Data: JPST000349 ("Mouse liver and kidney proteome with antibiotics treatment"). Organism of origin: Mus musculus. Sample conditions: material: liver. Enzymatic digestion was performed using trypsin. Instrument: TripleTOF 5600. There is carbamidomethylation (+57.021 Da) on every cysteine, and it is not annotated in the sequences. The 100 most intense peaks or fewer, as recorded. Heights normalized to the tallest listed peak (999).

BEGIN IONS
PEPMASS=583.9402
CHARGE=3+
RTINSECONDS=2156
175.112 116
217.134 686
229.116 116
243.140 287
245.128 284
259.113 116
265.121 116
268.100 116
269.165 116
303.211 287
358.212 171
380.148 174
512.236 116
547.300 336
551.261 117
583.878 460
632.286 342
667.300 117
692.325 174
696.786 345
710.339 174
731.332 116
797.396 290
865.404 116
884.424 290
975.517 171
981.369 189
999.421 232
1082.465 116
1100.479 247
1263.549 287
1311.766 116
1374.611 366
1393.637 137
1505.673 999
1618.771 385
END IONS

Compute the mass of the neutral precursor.
1748.799 Da, found by subtracting 1.00728 from the m/z and multiplying the difference by 3.

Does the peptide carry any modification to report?
No reportable modification.

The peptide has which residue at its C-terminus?
The residue is arginine (R).

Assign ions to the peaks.
1505.673 y12
217.134 a2
1618.771 y13
696.786 y11²⁺
632.286 y10²⁺
884.424 y7
303.211 y2
1263.549 y10
245.128 b2
1100.479 y9
999.421 y8
710.339 y5
692.325 y5-H2O
358.212 b3
1082.465 y9-H2O

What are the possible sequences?
MLLEYTDSSYDEKR, probability 99%

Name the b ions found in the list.
b2 and b3.

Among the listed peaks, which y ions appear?
y2, y5, y7, y8, y9, y10, y11, y12 and y13.

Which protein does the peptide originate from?
Glutathione S-transferase Mu 1 (Gstm1, P10649), residues 19 to 32.